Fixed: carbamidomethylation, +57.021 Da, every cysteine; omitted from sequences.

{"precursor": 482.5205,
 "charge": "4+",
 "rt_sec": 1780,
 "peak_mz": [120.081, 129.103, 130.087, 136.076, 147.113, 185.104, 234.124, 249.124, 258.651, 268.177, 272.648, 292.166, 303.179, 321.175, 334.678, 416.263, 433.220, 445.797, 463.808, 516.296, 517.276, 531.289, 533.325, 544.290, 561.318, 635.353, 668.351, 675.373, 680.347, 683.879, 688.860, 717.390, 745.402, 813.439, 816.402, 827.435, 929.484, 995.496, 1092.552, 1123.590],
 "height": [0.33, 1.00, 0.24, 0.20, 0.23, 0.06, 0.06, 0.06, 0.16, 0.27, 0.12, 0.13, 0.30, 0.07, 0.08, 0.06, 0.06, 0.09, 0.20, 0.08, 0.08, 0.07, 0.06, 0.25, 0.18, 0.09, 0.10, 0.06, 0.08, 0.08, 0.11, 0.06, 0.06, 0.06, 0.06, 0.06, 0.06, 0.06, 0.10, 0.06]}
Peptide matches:
1) KRFEPGTQRFELYKK	probable
Chemical formula: C89H139N25O23
Calculated monoisotopic mass: 1926.0476 Da
Backbone bonds with an ion: 5 of 14
Protein: MOB kinase activator 3C (MOB3C, Q70IA8)
Precursor neutral mass: 1926.053 Da
Labelled peaks:
m/z 129.10: y1-H2O+
m/z 120.08: imm F
m/z 268.18: b2-NH3+
m/z 544.29: b4-NH3+
m/z 130.09: y1-NH3+
m/z 147.11: y1+
m/z 136.08: imm Y
m/z 561.32: b4+
m/z 292.17: int(YK)
m/z 272.65: b4-NH3++
m/z 688.86: b11++
m/z 635.35: y10++
m/z 683.88: y11++
m/z 680.35: b11-NH3++
m/z 321.18: b5-NH3++
m/z 533.33: a4+
m/z 745.40: b12++
m/z 675.37: y11-NH3++
m/z 433.22: int(RFE)

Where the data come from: Origin (species): Homo sapiens. Protein digestion was performed with trypsin. The data were collected using HCD fragmentation.